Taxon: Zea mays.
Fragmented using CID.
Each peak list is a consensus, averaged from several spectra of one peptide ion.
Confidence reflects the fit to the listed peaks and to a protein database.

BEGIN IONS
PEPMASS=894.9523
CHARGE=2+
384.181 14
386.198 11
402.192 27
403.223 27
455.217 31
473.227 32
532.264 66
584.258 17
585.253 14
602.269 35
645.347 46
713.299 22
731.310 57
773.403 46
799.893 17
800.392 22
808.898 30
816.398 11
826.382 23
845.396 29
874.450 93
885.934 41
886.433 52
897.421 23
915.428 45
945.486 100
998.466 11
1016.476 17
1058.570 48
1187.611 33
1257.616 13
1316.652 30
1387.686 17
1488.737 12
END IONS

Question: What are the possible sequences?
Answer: TAQTAEELATQIEQQK
Match confidence: 99%
Runners-up: none

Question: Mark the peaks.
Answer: b4-18 384.181, y3-17 386.198, b4 402.192, y3 403.223, b5-18 455.217, b5 473.227, y4 532.264, b6-18 584.258, b6-18 13C 585.253, b6 602.269, y5 645.347, b7-18 713.299, b7 731.310, y6 773.403, y14-18(2+) 799.893, y14-17(2+) 800.392, y14(2+) 808.898, b8-18 826.382, y7 874.450, p-18(2+) 885.934, p-17(2+) 886.433, b9-18 897.421, b9 915.428, y8 945.486, b10-18 998.466, b10 1016.476, y9 1058.570, y10 1187.611, b12 1257.616, y11 1316.652, y12 1387.686, y13 1488.737

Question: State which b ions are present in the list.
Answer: b4, b5, b6, b7, b9, b10 and b12.

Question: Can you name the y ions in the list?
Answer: y3, y4, y5, y6, y7, y8, y9, y10, y11, y12, y13 and y14.